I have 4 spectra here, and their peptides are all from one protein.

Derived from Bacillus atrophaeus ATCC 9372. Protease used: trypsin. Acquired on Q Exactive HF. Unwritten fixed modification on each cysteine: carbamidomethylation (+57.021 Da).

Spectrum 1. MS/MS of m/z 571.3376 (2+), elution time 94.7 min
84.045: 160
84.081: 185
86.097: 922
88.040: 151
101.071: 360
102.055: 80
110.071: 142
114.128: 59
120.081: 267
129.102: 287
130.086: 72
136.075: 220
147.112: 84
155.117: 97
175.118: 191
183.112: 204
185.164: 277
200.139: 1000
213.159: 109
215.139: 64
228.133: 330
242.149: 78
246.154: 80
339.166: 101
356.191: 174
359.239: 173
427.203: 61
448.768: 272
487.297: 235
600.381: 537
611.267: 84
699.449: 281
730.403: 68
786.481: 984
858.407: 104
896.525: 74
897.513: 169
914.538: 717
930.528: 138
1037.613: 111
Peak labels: 175.12 (y1 +R), 246.15 (y2 +A), 359.24 (y3 +L), 487.30 (y4 +Q), 600.38 (y5 +L), 699.45 (y6 +V), 786.48 (y7 +S), 914.54 (y8 +Q), 228.13 (b2 +NL), 356.19 (b3 +Q), 896.53 (b8), 897.51 (y8-NH3), 448.77 (y8-H2O++), 339.17 (b3-NH3), 200.14 (a2), 185.16 (int(VL-CO)), 213.16 (int(VL)), 242.15 (int(LQ)), 84.05 (imm Q-NH3), 86.10 (imm L/I), 101.07 (imm Q)
Peptide: NLQSVLQLAR
Estimated probability: 99%
Other contenders: n/a

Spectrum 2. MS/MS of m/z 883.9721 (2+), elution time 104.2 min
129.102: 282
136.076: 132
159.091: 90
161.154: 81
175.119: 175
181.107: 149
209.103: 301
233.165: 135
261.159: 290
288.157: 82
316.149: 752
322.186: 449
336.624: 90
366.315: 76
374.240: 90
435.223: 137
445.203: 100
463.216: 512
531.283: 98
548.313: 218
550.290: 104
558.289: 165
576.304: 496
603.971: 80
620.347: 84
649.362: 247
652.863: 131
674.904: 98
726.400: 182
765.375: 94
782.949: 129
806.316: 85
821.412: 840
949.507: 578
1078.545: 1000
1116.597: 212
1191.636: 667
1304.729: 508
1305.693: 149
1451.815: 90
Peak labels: 175.12 (y1 +R), 322.19 (y2 +F), 550.29 (y4 +VE), 649.36 (y5 +V), 821.41 (y7 +GD), 949.51 (y8 +K), 1078.55 (y9 +E), 1191.64 (y10 +I), 1304.73 (y11 +L), 652.86 (y11++), 1451.82 (y12 +F), 726.40 (y12++), 782.95 (y13++ +I), 316.15 (b3 +SDI), 463.22 (b4 +F), 576.30 (b5 +L), 445.20 (b4-H2O), 558.29 (b5-H2O), 288.16 (a3), 435.22 (a4), 233.17 (int(IF-CO)), 261.16 (int(IF)), 374.24 (int(IFL))
Peptide: SDIFLIEKGDVVEFR
Estimated probability: 99%
Other contenders: n/a

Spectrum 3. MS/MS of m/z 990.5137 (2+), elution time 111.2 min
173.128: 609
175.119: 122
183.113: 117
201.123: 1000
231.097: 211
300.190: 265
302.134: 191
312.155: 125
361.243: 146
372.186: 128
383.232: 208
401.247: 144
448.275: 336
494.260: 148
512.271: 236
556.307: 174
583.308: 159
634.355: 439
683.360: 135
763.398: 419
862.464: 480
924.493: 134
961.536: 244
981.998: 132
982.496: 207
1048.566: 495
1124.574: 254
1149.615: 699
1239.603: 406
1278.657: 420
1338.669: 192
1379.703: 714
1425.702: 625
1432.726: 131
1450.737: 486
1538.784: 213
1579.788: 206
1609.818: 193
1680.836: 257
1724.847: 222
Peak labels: 361.24 (y3 +TLK), 448.28 (y4 +S), 634.36 (y5 +W), 763.40 (y6 +E), 862.46 (y7 +V), 961.54 (y8 +V), 1048.57 (y9 +S), 1149.62 (y10 +T), 1278.66 (y11 +E), 1379.70 (y12 +T), 1450.74 (y13 +A), 1579.79 (y14 +E), 1680.84 (y15 +T), 201.12 (b2 +SI), 300.19 (b3 +V), 1432.73 (y13-H2O), 183.11 (b2-H2O), 383.23 (b4-H2O), 512.27 (b5-H2O), 583.31 (b6-H2O), 173.13 (a2), 982.00 (prec-NH3++), 231.10 (int(TE)), 302.13 (int(TEA)), 982.50 (prec-NH3++ isotope)
Peptide: SIVTEATETSVVEWSTLK
Estimated probability: 99%
Other contenders: n/a

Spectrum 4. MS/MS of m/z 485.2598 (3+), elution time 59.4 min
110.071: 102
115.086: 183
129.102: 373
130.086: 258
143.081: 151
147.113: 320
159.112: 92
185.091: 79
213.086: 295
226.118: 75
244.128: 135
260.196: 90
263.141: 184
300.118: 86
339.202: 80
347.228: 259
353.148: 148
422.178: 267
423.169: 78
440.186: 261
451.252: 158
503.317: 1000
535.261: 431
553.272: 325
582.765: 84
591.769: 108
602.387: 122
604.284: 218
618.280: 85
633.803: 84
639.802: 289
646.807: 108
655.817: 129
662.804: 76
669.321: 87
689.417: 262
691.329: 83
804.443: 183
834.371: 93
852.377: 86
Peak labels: 147.11 (y1 +K), 260.20 (y2 +L), 347.23 (y3 +S), 503.32 (y5 +GV), 602.39 (y6 +V), 689.42 (y7 +S), 804.44 (y8 +D), 451.25 (y9++ +P), 440.19 (b4), 553.27 (b5 +I), 852.38 (b8 +PDS), 129.10 (y1-H2O), 130.09 (y1-NH3), 422.18 (b4-H2O), 535.26 (b5-H2O), 834.37 (b8-H2O), 185.09 (int(PD-CO)), 213.09 (int(PD)), 226.12 (int(SVG-H2O)), 244.13 (int(SVG)), 300.12 (int(PDS)), 110.07 (imm H)
Peptide: TNHSIPDSVGVSLK
Estimated probability: 99%
Other contenders: n/a

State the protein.
Ribonuclease J (rnj, A0ABN3ZBL5).

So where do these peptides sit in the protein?
TNHSIPDSVGVSLK (140-153), NLQSVLQLAR (259-268), SDIFLIEKGDVVEFR (411-425), SIVTEATETSVVEWSTLK (510-527).

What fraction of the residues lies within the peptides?
Together they cover 57 out of 555 residues (10%).